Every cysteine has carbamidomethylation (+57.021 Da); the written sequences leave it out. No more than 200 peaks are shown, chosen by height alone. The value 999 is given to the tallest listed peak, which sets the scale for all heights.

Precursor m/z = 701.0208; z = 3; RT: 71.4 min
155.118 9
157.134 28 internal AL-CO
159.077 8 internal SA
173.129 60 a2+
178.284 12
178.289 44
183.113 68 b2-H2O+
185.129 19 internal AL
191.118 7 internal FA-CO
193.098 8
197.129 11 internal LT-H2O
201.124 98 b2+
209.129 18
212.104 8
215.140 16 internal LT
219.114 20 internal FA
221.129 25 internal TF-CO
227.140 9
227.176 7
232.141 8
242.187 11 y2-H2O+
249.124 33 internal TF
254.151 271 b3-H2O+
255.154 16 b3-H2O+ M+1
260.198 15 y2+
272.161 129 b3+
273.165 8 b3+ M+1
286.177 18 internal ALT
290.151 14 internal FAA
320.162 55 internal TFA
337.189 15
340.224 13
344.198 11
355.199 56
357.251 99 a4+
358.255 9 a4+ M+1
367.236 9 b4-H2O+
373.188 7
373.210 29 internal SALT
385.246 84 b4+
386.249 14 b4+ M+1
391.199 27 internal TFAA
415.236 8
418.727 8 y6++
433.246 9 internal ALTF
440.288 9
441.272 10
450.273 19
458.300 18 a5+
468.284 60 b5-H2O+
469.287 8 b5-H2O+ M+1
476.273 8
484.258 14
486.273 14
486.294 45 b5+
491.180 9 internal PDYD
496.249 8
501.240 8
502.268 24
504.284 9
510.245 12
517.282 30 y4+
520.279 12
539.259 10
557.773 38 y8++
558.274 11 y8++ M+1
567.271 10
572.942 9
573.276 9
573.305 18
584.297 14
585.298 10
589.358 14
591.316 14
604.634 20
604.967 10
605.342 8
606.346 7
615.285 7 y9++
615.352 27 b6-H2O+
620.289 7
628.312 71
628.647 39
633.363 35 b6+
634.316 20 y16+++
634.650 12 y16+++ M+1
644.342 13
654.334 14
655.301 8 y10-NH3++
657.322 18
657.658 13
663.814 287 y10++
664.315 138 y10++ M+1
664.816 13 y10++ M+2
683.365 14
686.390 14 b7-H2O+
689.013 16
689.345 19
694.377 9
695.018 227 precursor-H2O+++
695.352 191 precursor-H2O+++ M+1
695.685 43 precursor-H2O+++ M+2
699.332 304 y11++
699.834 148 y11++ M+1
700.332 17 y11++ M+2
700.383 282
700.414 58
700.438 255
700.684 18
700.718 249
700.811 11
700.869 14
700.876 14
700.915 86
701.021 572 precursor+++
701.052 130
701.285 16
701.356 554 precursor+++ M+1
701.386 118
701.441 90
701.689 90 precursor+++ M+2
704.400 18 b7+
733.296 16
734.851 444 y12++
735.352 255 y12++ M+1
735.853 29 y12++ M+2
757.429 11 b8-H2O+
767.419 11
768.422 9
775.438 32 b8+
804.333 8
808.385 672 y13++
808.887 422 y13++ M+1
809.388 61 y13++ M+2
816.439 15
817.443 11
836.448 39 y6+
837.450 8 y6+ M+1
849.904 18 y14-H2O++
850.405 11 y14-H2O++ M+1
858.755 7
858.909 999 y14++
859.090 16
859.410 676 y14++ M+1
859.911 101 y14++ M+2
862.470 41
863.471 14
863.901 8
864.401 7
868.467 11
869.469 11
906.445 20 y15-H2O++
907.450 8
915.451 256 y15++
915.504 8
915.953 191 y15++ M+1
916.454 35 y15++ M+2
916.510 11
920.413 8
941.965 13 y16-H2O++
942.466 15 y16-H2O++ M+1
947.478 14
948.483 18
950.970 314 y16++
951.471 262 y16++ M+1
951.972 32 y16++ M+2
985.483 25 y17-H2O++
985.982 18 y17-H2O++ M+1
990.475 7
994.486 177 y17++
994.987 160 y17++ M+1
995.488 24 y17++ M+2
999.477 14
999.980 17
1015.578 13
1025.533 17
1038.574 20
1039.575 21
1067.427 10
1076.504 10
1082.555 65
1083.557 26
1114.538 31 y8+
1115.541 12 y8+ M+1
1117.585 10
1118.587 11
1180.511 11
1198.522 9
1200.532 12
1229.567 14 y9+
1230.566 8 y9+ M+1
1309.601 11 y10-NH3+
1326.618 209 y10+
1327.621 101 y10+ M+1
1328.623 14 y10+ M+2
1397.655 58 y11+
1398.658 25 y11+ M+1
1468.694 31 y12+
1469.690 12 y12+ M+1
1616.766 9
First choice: LSALTFAAPDYDRYPCLK
Estimated confidence: almost certain, 98%
Formula: C96H145N23O28S
Calculated mass: 2100.0350 Da
Error: +2.6 ppm
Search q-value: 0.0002
Source protein: 1-deoxy-D-xylulose 5-phosphate reductoisomerase (dxr, Q8X8Y1)
Location: 302-319
Residues whose order the peaks leave open: Y11-D12, R13-Y14, P15-C16, L17-K18

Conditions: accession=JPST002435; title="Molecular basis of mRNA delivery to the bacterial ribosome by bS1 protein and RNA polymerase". Organism of origin: Escherichia coli. Sample details: fraction: peptide SEC fraction 9. Digestion: trypsin. Which instrument and fragmentation? Orbitrap Fusion Lumos and HCD.